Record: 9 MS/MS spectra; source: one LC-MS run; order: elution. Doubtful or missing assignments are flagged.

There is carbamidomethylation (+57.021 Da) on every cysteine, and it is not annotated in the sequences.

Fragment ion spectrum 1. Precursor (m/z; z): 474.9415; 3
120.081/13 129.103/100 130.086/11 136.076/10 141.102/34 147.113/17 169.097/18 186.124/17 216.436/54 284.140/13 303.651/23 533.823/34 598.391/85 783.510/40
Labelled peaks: 147.113 -> y1 +K | 598.391 -> y6 | 783.510 -> y8 +GK | 533.823 -> y10^2+ +PW | 169.097 -> b2 +AP | 129.103 -> y1-H2O | 130.086 -> y1-NH3 | 141.102 -> a2 | 186.124 -> GK internal | 284.140 -> PW internal
First choice: APSTPWGKPALGLK
ID confidence: 90%
Neutral mass: 1421.803 Da; Stretches of unproven order: A1-P2, S3-T4, P5-W6, G7-K8, P9-L13

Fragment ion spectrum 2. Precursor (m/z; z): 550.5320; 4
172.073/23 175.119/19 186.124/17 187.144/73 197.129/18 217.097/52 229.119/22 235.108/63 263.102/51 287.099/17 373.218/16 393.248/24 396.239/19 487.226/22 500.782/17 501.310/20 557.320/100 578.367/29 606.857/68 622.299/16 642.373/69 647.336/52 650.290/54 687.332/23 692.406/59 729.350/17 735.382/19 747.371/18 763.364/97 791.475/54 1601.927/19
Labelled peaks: 393.248 -> y3 +FVK | 197.129 -> y3^2+ | 578.367 -> y5 +GK | 692.406 -> y6 +N | 791.475 -> y7 +V | 396.239 -> y7^2+ | 263.102 -> b2 +FD | 235.108 -> a2 | 287.099 -> DGN internal
First choice: FDGNVEVKEGGFEVNGKFVK
ID confidence: 90%
Neutral mass: 2198.099 Da; Stretches of unproven order: F1-D2, G3-E13, G16-K17, F18-K20

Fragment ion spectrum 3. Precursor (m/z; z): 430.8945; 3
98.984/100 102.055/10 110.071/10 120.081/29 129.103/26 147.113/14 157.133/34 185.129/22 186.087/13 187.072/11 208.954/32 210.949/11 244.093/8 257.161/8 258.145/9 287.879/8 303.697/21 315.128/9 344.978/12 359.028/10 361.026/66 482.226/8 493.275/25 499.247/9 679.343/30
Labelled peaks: 147.113 -> y1 +K | 493.275 -> y4 +AFQ | 679.343 -> y6 +GE | 185.129 -> b2 +AI | 499.247 -> b5 +ANE | 129.103 -> y1-H2O | 257.161 -> y2-H2O | 258.145 -> y2-NH3 | 482.226 -> b5-NH3 | 157.133 -> a2 | 315.128 -> ANE internal | 102.055 -> E immonium | 120.081 -> F immonium
First choice: AIANELGEAFQK
ID confidence: 90%
Neutral mass: 1289.662 Da; Stretches of unproven order: A1-I2, A3-E5, G7-E8, A9-Q11

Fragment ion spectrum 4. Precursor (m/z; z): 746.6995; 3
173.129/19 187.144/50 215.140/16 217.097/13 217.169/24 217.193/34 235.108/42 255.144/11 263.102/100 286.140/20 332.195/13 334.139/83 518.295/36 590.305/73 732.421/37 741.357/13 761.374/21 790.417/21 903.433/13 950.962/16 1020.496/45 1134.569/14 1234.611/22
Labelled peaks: 1020.496 -> y8 | 263.102 -> b2 +FD | 334.139 -> b3 +A | 235.108 -> a2 | 187.144 -> LT-CO internal | 215.140 -> LT internal | 286.140 -> DAV internal
First choice: FDAVLTDNGATIVESKDWEK
ID confidence: 90%
Neutral mass: 2237.077 Da; Stretches of unproven order: F1-D2, V4-I12, V13-K20

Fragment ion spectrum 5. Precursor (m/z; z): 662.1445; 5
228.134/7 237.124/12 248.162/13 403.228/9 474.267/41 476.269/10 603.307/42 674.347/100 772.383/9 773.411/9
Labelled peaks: 403.228 -> y3 +VER | 474.267 -> y4 +A | 603.307 -> y5 +E | 674.347 -> y6 +A | 773.411 -> y7 +V | 228.134 -> IN internal
First choice: IDKLQAQIDNHTEGQKVTATINDVAEAVER
ID confidence: 60%
Not ruled out: something unlisted (40%)
Neutral mass: 3305.686 Da

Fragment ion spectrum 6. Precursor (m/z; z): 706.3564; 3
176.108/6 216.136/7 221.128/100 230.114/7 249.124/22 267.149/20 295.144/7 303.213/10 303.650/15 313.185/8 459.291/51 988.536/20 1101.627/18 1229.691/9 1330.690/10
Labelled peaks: 459.291 -> y4 | 988.536 -> y9 | 1101.627 -> y10 +L | 1229.691 -> y12 +GA | 249.124 -> b2 +TF | 221.128 -> a2 | 216.136 -> SK internal | 230.114 -> TGA internal | 267.149 -> FF-CO internal | 295.144 -> FF internal | 313.185 -> PSK internal
First choice: TFFFDETGALSNNTLPSKK
ID confidence: 90%
Neutral mass: 2116.047 Da; Stretches of unproven order: T1-F2, F3-T7, G8-A9, S11-L15, P16-K19

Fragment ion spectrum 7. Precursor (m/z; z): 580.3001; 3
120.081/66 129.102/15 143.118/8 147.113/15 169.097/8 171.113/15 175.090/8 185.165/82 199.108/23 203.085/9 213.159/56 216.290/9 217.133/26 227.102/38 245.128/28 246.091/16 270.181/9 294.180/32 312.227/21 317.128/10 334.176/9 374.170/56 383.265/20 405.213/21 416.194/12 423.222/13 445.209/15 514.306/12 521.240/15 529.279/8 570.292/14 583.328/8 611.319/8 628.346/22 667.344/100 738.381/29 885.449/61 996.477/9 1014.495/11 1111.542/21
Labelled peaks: 147.113 -> y1 +K | 294.180 -> y2 +F | 423.222 -> y3 +E | 570.292 -> y4 +F | 667.344 -> y5 +P | 334.176 -> y5^2+ | 738.381 -> y6 +A | 885.449 -> y7 +F | 1014.495 -> y8 +E | 1111.542 -> y9 +P | 213.159 -> b2 +IV | 312.227 -> b3 +V | 383.265 -> b4 +A | 514.306 -> b5 +M | 628.346 -> b6 +N | 129.102 -> y1-H2O | 405.213 -> y3-H2O | 996.477 -> y8-H2O | 611.319 -> b6-NH3 | 185.165 -> a2 | 143.118 -> VA-CO internal | 169.097 -> AP internal | 171.113 -> VA internal | 175.090 -> AM-CO internal | 199.108 -> PE-CO internal | 203.085 -> AM internal | 217.133 -> PF-CO internal | 227.102 -> PE internal | 245.128 -> PF internal | 246.091 -> MN internal | 270.181 -> VVA internal | 317.128 -> AMN internal | 374.170 -> PEF internal | 416.194 -> VAMN internal | 445.209 -> PEFA internal | 521.240 -> PFEF internal | 120.081 -> F immonium
First choice: IVVAMNPEFAPFEFK
ID confidence: 99%
Neutral mass: 1737.878 Da; Stretches of unproven order: I1-V2

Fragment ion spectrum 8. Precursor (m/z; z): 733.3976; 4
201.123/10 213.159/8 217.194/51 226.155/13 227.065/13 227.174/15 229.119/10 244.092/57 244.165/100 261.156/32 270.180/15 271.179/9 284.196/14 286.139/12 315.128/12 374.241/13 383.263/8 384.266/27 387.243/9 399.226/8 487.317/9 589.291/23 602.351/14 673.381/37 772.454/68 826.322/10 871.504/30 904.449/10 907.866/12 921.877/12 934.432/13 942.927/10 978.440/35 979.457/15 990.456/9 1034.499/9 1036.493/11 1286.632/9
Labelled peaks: 261.156 -> y2 +NK | 374.241 -> y3 +L | 487.317 -> y4 +I | 244.165 -> y4^2+ | 602.351 -> y5 +D | 673.381 -> y6 +A | 772.454 -> y7 +V | 227.174 -> b2 +LL | 284.196 -> b3 +G | 270.180 -> VVA internal | 286.139 -> VAD internal | 383.263 -> LVVA internal | 399.226 -> VADI internal
First choice: LLGMIDVESLNNNYKQNLVVADILNK
ID confidence: 90%
Neutral mass: 2929.561 Da; Stretches of unproven order: M4-V19, N25-K26

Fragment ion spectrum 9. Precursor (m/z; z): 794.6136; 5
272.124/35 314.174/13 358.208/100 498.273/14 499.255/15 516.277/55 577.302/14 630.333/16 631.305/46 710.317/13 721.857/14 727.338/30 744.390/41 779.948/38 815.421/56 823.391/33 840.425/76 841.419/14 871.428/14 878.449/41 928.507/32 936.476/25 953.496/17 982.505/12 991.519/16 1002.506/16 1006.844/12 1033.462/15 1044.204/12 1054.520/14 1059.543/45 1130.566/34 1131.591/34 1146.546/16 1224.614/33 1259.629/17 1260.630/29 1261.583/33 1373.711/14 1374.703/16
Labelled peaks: 358.208 -> y3 +PNK | 516.277 -> y5 +GT | 631.305 -> y6 +D | 744.390 -> y7 +L | 815.421 -> y8 +A | 928.507 -> y9 +I | 1059.543 -> y10 +M | 1130.566 -> y11 +A | 1373.711 -> y13 +DK | 982.505 -> y27^3+ | 499.255 -> b5 | 727.338 -> b7 +NN | 840.425 -> b8 +I | 953.496 -> b9 +I | 1224.614 -> b12 +AEA | 498.273 -> y5-H2O | 710.317 -> b7-NH3 | 823.391 -> b8-NH3 | 936.476 -> b9-NH3 | 272.124 -> AEA internal | 1374.703 -> y13 M+1
First choice: AVDNVNNIIAEALIGYDVRDQQAIDKAMIALDGTPNK
ID confidence: 90%
Neutral mass: 3968.032 Da; Stretches of unproven order: A1-V5, E11-A12, L13-I24, D25-K26, G33-T34, P35-K37

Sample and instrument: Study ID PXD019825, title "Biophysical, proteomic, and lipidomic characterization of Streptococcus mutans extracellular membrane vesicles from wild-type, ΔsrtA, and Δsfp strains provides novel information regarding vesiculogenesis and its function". Sample species: Streptococcus mutans serotype C. Sample conditions: material: cytoplasmic membrane; medium: Terleckyj defined medium; genotype: sfp deletion. Proteins were subjected to digestion with trypsin. Instrument of acquisition: Q Exactive HF.